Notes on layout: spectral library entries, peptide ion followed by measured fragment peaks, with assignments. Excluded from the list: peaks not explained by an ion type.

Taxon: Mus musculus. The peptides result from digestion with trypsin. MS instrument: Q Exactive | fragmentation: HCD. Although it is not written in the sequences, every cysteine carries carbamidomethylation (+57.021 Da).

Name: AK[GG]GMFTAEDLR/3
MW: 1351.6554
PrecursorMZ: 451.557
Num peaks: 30
102.055 9 Imm-E
104.053 6 Imm-M
120.081 80 Imm-F
145.097 9 int(TA-CO)
158.092 3 y1-NH3
173.092 11 int(TA)
175.119 28 y1
201.087 6 int(AE)
221.128 5 int(FT-CO)
231.113 4 int(FT-H2O)
249.122 5 int(FT)
271.174 4 y2-NH3
288.203 100 y2
302.156 4 y5++
314.182 4 b2
352.681 9 y6++
403.230 29 y3
417.210 4 y7-H2O++
431.206 5 int(K[GG]GM)
502.243 11 b4
511.240 4 y9-H2O++
532.272 46 y4
578.273 4 int(K[GG]GMF)
603.309 58 y5
631.305 4 b5-H2O
649.311 17 b5
704.356 19 y6
732.354 6 b6-H2O
833.409 5 y7-H2O
851.423 5 y7
Confidence in the match: 0.99

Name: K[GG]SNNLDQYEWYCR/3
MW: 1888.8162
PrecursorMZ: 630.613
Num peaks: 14
136.076 100 Imm-Y
159.091 32 Imm-W
175.118 39 y1
229.119 10 int(LD)
244.092 9 int(DQ)
334.137 10 y4-NH3++
335.149 16 y2
498.211 52 y3
541.231 12 b4-NH3
558.262 45 b4
684.289 93 y4
786.374 11 b6
813.339 69 y5
976.393 48 y6
Confidence in the match: 0.99

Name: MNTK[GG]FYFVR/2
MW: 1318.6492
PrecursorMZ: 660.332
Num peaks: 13
104.053 76 Imm-M
120.081 18 Imm-F
136.075 17 Imm-Y
175.118 52 y1
246.090 36 b2
274.188 12 y2
421.256 40 y3
537.785 16 y7++
584.318 53 y4
731.381 100 y5
973.518 53 y6
1074.564 54 y7
1188.612 16 y8
Confidence in the match: 0.99

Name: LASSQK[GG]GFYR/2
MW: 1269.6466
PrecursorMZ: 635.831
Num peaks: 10
101.071 14 Imm-Q
120.081 14 Imm-F
136.076 23 Imm-Y
157.133 71 a2
175.119 60 y1
185.129 79 b2
542.272 100 y4
784.410 74 y5
999.493 29 y7
1086.533 92 y8
Confidence in the match: 0.99

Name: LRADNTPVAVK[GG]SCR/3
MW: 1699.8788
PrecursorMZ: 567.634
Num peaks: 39
143.118 9 int(VA-CO)
169.134 16 int(PV-CO)
171.113 2 int(VA)
175.119 11 y1
197.128 10 int(PV)
268.165 6 int(PVA)
327.171 14 b6-H2O++
327.667 9 b6-NH3++
330.174 2 int(K[GG]S)
332.662 7 y4++
335.148 9 y2
336.177 12 b6++
375.697 19 b7-H2O++
376.194 8 b7-NH3++
382.196 22 y5++
384.704 12 b7++
413.251 2 int(AVK[GG])
417.715 10 y6++
422.181 42 y3
425.728 2 b8-NH3++
434.237 2 b8++
456.257 10 b4
469.754 2 b9++
515.775 11 y8++
570.298 23 b5
643.352 16 a6
653.335 20 b6-H2O
664.319 54 y4
671.346 76 b6
763.387 43 y5
834.423 100 y6
839.470 13 a8
867.465 22 b8
910.512 8 a9
933.489 21 y7
938.503 22 b9
1009.570 3 a10
1030.543 21 y8
1037.567 6 b10
Confidence in the match: 0.99

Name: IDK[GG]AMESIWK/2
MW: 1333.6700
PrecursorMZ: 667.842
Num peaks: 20
102.055 9 Imm-E
129.102 92 y1-H2O
130.086 29 y1-NH3
147.113 40 y1
159.091 68 Imm-W
201.123 23 a2
229.119 8 b2
333.192 80 y2
358.174 7 int(DK[GG])
446.276 8 y3
471.255 24 b3
525.273 14 b4-NH3
533.305 21 y4
553.784 37 y8++
611.309 24 y9++
662.347 23 y5
793.393 44 y6
864.432 100 y7
1106.546 10 y8
1221.577 30 y9
Confidence in the match: 0.99